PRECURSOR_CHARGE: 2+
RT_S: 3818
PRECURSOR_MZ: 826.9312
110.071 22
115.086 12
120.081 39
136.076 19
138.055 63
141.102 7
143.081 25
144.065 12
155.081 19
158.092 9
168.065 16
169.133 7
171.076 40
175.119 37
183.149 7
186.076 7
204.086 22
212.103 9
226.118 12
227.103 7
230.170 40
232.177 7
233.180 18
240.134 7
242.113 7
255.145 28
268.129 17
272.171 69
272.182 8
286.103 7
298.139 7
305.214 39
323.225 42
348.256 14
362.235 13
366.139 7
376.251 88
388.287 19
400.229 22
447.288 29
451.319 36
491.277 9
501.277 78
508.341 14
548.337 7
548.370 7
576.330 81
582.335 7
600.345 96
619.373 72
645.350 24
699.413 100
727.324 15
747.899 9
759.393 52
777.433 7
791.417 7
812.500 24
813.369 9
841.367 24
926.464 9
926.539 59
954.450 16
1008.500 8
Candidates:
- [TMTpro]-AAEC[Trioxidation]NIVVTQPR [very likely]
PTMs: a TMTpro tag on the N-terminus and trioxidation on C4 | Elemental formula: C62[13C]7H118N18[15N]2O24S | Precursor mass error: -2.8 ppm | Explained intensity: 52% | Bonds covered: 11 of 11 | Protein: ATP-dependent RNA helicase A (DHX9, Q08211) | Species: Homo sapiens
Peak identities:
ion	m/z
y1-NH3	158.09
y1	175.12
int QP	226.12
y2-NH3	255.15
y2	272.17
tag ion	305.21
a1	348.26
b1	376.25
y3	400.23
b2	447.29
y4	501.28
a3	548.34
b3	576.33
y5-H2O	582.34
y5	600.35
y6	699.41
b4	727.32
y7	812.50
a5	813.37
b5	841.37
y8	926.54
b6	954.45

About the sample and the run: The sample originates from Homo sapiens. Cleavage enzyme: trypsin. Mass spectrometer: Orbitrap Exploris 480. Fragmentation method: HCD.